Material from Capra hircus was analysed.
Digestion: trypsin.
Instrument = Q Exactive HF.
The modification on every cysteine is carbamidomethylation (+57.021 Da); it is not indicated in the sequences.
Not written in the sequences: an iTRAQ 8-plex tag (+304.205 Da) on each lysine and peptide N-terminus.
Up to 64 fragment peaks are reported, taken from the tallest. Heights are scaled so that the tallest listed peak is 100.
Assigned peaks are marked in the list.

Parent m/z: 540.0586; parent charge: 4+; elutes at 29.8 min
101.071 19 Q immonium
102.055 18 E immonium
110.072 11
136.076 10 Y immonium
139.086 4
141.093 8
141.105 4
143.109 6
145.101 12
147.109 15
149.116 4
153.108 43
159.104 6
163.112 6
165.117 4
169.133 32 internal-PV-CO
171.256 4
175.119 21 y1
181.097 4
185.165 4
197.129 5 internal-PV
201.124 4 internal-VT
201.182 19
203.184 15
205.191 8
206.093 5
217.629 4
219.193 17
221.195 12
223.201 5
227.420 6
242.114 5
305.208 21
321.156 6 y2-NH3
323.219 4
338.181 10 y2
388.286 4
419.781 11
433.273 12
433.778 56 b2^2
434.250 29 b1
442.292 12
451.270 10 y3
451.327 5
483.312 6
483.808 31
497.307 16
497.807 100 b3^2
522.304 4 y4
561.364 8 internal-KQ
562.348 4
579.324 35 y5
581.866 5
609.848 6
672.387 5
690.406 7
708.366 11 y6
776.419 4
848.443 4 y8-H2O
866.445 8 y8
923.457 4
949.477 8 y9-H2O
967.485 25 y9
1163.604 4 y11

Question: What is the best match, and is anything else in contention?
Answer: EKQPVTGTEGALYR
Est. probability: 0.99

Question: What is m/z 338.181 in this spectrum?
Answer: The signal at m/z 338.181 corresponds to y2, namely the last 2 residues (YR), charge 1+.

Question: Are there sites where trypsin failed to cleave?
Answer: 1 left uncut: after K2.

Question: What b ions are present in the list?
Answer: b1, b2 and b3.